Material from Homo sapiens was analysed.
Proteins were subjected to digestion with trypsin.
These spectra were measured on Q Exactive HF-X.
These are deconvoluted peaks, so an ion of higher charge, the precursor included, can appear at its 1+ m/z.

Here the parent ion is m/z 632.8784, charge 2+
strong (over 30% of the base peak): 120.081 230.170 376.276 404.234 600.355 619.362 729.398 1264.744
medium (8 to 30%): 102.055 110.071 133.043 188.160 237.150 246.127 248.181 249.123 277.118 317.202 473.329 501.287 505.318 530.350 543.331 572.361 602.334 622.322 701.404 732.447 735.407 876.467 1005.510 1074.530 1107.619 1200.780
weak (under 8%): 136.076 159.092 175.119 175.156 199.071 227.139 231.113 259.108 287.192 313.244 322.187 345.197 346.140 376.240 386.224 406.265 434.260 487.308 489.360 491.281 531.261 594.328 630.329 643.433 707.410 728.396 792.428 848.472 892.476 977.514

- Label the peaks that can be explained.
  - y1 +K[TMT6plex], 376.28
- y2 +P, 473.33
- y3 +G, 530.35
- y4 +I, 643.43
- b1 +[TMT6plex]-G, 287.19
- b2 +F, 434.26
- b3 +G, 491.28
- b4 +M, 622.32
- b5 +I, 735.41
- b6 +G, 792.43
- a2, 406.27
- a4, 594.33
- a5, 707.41
- precursor, 1264.74
- imm(F), 120.08
- tag ion, 230.17

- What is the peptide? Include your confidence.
  [TMT6plex]-GFGMIGPK[TMT6plex]
Confidence in the match: confident, 99%

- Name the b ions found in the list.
  b1, b2, b3, b4, b5 and b6.

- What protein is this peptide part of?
  Transmembrane protein 214 (TMEM214, Q6NUQ4), residues 311 to 318.